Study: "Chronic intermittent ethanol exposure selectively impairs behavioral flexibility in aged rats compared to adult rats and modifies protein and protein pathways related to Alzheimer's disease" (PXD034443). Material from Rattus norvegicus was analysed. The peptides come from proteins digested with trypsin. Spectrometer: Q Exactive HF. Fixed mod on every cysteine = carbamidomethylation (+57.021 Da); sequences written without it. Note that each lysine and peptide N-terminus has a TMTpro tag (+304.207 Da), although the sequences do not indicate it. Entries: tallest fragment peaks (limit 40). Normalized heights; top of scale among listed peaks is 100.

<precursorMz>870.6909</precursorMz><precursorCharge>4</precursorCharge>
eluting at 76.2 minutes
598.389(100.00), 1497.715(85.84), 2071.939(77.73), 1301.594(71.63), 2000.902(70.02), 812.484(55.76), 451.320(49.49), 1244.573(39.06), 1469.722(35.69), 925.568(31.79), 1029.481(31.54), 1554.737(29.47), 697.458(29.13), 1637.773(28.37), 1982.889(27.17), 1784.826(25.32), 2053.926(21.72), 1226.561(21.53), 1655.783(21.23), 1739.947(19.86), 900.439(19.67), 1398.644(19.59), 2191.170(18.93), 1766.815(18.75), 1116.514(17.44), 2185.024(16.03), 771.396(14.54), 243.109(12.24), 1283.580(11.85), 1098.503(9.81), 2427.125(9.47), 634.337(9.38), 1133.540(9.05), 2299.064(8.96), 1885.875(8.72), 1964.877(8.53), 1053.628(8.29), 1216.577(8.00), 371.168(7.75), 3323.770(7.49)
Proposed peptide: AEEHEESQGPVGTETDAINQQLDVFK
Confidence in the match: very high, 99%
PTMs: only the fixed ones | Monoisotopic mass: 3478.7349 Da | Error: -0.1 ppm | Bonds covered: 23 of 25 | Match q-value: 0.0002
Peak assignments: y1 = 451.320 | y2 = 598.389 | y3 = 697.458 | y4 = 812.484 | y5 = 925.568 | y6 = 1053.628 | b3 = 634.337 | b4 = 771.396 | b5 = 900.439 | b6 = 1029.481 | b7 = 1116.514 | b8 = 1244.573 | b9 = 1301.594 | b10 = 1398.644 | b11 = 1497.715 | b12 = 1554.737 | b13 = 1655.783 | b14 = 1784.826 | b15 = 1885.875 | b16 = 2000.902 | b17 = 2071.939 | b18 = 2185.024 | b19 = 2299.064 | b20 = 2427.125 | b7-H2O = 1098.503 | b8-H2O = 1226.561 | b9-H2O = 1283.580 | b13-H2O = 1637.773 | b14-H2O = 1766.815 | b16-H2O = 1982.889 | b17-H2O = 2053.926 | a8 = 1216.577 | a11 = 1469.722 | int NQ = 243.109 | int NQQ = 371.168